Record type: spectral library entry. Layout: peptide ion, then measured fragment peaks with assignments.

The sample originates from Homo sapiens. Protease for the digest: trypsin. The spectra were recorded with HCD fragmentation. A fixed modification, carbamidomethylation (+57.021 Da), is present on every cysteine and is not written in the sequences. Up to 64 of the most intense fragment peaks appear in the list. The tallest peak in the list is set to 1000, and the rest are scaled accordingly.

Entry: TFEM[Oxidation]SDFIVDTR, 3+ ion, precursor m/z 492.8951
1. 101.071 31
2. 102.055 40 <imm. E>
3. 110.071 30
4. 115.087 23
5. 116.071 19
6. 120.081 407 <imm. F>
7. 129.102 52
8. 136.075 32
9. 137.116 31
10. 143.118 44
11. 147.112 27
12. 157.133 24
13. 158.092 57 <y1-NH3>
14. 167.081 25
15. 171.077 20
16. 171.112 22
17. 171.149 19
18. 175.119 166 <y1>
19. 183.113 19
20. 183.149 20
21. 185.128 33
22. 185.165 39 <IV-CO internal>
23. 187.108 23
24. 187.144 36
25. 189.087 30 <DT-CO internal>
26. 195.076 31
27. 196.060 23
28. 199.180 47
29. 201.086 18
30. 201.123 37
31. 213.087 37
32. 213.160 18 <IV internal>
33. 215.100 24
34. 215.138 38
35. 217.082 39 <DT internal>
36. 221.128 194 <a2>
37. 229.118 19
38. 232.140 48
39. 233.164 31
40. 235.074 44 <M[Oxidation]S internal>
41. 244.167 18
42. 249.123 94 <b2>
43. 258.157 20 <y2-H2O>
44. 259.074 87 <EM[Oxidation]-H2O internal>
45. 259.139 66 <y2-NH3>
46. 276.166 1000 <y2>
47. 277.085 51 <EM[Oxidation] internal>
48. 277.118 18 <FE internal>
49. 346.105 27
50. 350.100 42 <M[Oxidation]SD internal>
51. 360.155 20 <b3-H2O>
52. 374.167 30 <y3-NH3>
53. 378.166 67 <b3>
54. 391.193 180 <y3>
55. 424.151 26 <FEM[Oxidation] internal>
56. 443.121 36
57. 461.133 53
58. 479.144 35 <EM[Oxidation]SD internal>
59. 490.261 325 <y4>
60. 525.198 32 <b4>
61. 603.345 106 <y5>
62. 709.250 31 <b6-H2O>
63. 727.258 41 <b6>
64. 750.412 36 <y6>
Est. probability: 99%

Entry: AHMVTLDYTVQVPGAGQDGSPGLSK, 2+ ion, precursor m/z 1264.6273
1. 110.072 45 <imm. H>
2. 129.103 32 <y1-H2O>
3. 166.062 27
4. 175.119 24
5. 181.109 29 <a2>
6. 192.077 53
7. 209.104 363 <b2>
8. 234.145 50 <y2>
9. 268.166 24 <PGL internal>
10. 340.144 473 <b3>
11. 355.198 28 <SPGL internal>
12. 391.171 26
13. 396.169 38
14. 411.214 46
15. 439.213 204 <b4>
16. 483.296 32 <y5-H2O>
17. 490.242 28
18. 501.303 355 <y5>
19. 522.249 120 <b5-H2O>
20. 526.226 63 <PGAGQD internal>
21. 540.261 120 <b5>
22. 560.274 23
23. 588.336 42 <y6>
24. 635.335 114
25. 645.358 197 <y7>
26. 652.269 65
27. 653.351 94 <b6>
28. 670.277 97
29. 760.384 64 <y8>
30. 768.371 212 <b7>
31. 903.443 41 <a8>
32. 909.446 26
33. 913.425 34 <b8-H2O>
34. 919.420 32
35. 931.435 155 <b8>
36. 937.441 46
37. 945.464 99 <y10>
38. 988.461 25
39. 1008.516 23
40. 1014.472 133 <b20 2+>
41. 1016.498 44 <y11>
42. 1024.474 39
43. 1032.481 114 <b9>
44. 1042.483 28
45. 1073.522 57 <y12>
46. 1113.539 144 <b10-H2O>
47. 1131.552 94 <b10>
48. 1148.578 44
49. 1152.568 104 <y13-H2O>
50. 1170.576 1000 <y13>
51. 1215.559 25
52. 1241.596 32 <b11-H2O>
53. 1259.613 204 <b11>
54. 1269.645 144 <y14>
55. 1340.676 33 <b12-H2O>
56. 1358.681 221 <b12>
57. 1379.706 27
58. 1380.674 77 <y15-NH3>
59. 1384.737 41
60. 1397.706 66 <y15>
61. 1496.773 57 <y16>
62. 1597.824 55 <y17>
63. 1760.880 45 <y18>
64. 1875.911 41 <y19>
Est. probability: 99%

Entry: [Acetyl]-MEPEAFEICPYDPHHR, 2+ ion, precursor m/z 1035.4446
1. 110.071 13 <imm. H>
2. 120.081 11 <imm. F>
3. 146.064 24 <a1>
4. 174.058 63 <b1>
5. 175.119 102 <y1>
6. 199.108 60 <EP-CO internal>
7. 201.087 18 <EA internal>
8. 209.093 15 <EP-H2O internal>
9. 219.113 21 <AF internal>
10. 227.103 261 <EP internal>
11. 235.119 15 <PH internal>
12. 252.146 14
13. 277.118 32 <FE internal>
14. 295.151 28 <y2-NH3>
15. 298.140 301 <PEA internal>
16. 303.101 51 <b2>
17. 310.140 13
18. 312.178 73 <y2>
19. 338.134 60 <EPE-H2O internal>
20. 348.155 26 <EAF internal>
21. 356.146 32 <EPE internal>
22. 372.178 12 <PHH internal>
23. 376.151 18 <PYD internal>
24. 400.155 22 <b3>
25. 409.171 61
26. 417.214 45
27. 427.182 25 <EPEA internal>
28. 445.208 51 <PEAF internal>
29. 449.237 19 <y3>
30. 486.258 14
31. 511.187 14 <b4-H2O>
32. 528.247 24
33. 529.196 92 <b4>
34. 529.263 60 <y4-NH3>
35. 536.182 23 <CPYD internal>
36. 541.236 11 <y8 2+>
37. 546.259 46
38. 546.289 1000 <y4>
39. 556.240 28
40. 574.251 144 <PEAFE internal>
41. 600.233 106 <b5>
42. 661.317 22 <y5>
43. 685.280 10
44. 687.333 31 <PEAFEI internal>
45. 703.294 13
46. 735.833 13 <y11 2+>
47. 747.305 30 <b6>
48. 824.372 13 <y6>
49. 884.396 18 <y14 2+>
50. 904.402 18 <y7-NH3>
51. 921.432 172 <y7>
52. 1064.433 28 <y8-NH3>
53. 1081.463 194 <y8>
54. 1194.546 144 <y9>
55. 1204.619 14
56. 1222.495 14
57. 1323.589 122 <y10>
58. 1374.719 11
59. 1470.658 88 <y11>
60. 1514.707 15
61. 1541.682 34 <y12>
62. 1542.708 23
63. 1670.755 26
64. 1767.786 38 <y14>
Est. probability: 99%

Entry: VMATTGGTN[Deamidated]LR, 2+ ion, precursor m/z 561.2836
1. 110.097 33
2. 145.097 18 <AT-CO internal>
3. 155.118 474
4. 173.092 46 <AT internal>
5. 175.091 31 <MA-CO internal>
6. 175.119 59 <y1>
7. 183.112 16
8. 185.092 27
9. 203.084 42 <MA internal>
10. 203.121 699 <a2>
11. 214.089 22
12. 231.116 493 <b2>
13. 235.119 34
14. 256.129 23
15. 286.121 22 <MAT-H2O internal>
16. 288.203 491 <y2>
17. 302.153 109 <b3>
18. 304.133 24 <MAT internal>
19. 349.162 28
20. 351.184 26 <y7-H2O 2+>
21. 358.180 16
22. 360.187 16 <y7 2+>
23. 369.158 16
24. 385.190 23 <b4-H2O>
25. 387.169 21
26. 392.702 25
27. 401.707 23 <y8-H2O 2+>
28. 403.200 22 <b4>
29. 410.711 17 <y8 2+>
30. 428.218 35
31. 432.174 14
32. 437.225 44 <y9-H2O 2+>
33. 486.239 15 <b5-H2O>
34. 502.743 23 <y10-H2O 2+>
35. 504.274 18 <y4>
36. 543.274 26
37. 552.280 25 <prec-H2O 2+>
38. 601.293 15 <y6-NH3>
39. 617.334 40
40. 618.321 407 <y6>
41. 701.359 20 <y7-H2O>
42. 718.385 34
43. 719.369 427 <y7>
44. 784.399 22
45. 802.405 22 <y8-H2O>
46. 819.437 33
47. 820.417 488 <y8>
48. 847.432 31
49. 855.434 17
50. 873.444 113 <y9-H2O>
51. 890.469 60
52. 891.453 1000 <y9>
53. 1004.499 12
54. 1022.493 93 <y10>
Est. probability: 99%

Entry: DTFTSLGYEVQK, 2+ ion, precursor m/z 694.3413
1. 115.125 29
2. 120.081 1000 <imm. F>
3. 121.423 32
4. 129.102 165 <y1-H2O>
5. 130.087 37 <y1-NH3>
6. 136.076 58 <imm. Y>
7. 144.065 58
8. 147.113 86 <y1>
9. 147.457 26
10. 189.088 158 <a2>
11. 193.097 34 <GY-CO internal>
12. 199.072 81 <b2-H2O>
13. 217.082 97 <b2>
14. 221.092 74 <GY internal>
15. 231.114 43 <TF-H2O internal>
16. 247.658 39
17. 249.122 82 <TF internal>
18. 257.160 82 <y2-H2O>
19. 258.145 245 <y2-NH3>
20. 259.145 42
21. 275.171 163 <y2>
22. 277.020 50
23. 318.146 45
24. 330.410 42
25. 336.327 38
26. 346.140 312 <b3-H2O>
27. 350.135 65 <GYE internal>
28. 364.149 64 <b3>
29. 374.240 100 <y3>
30. 381.575 41
31. 424.638 51
32. 447.187 54 <b4-H2O>
33. 449.200 45
34. 454.276 54
35. 503.281 86 <y4>
36. 525.353 48
37. 578.686 49
38. 666.356 163
39. 723.369 716 <y6>
40. 765.418 57
41. 836.455 197 <y7>
42. 923.487 438 <y8>
43. 924.477 292
44. 1024.529 372 <y9>
Est. probability: 99%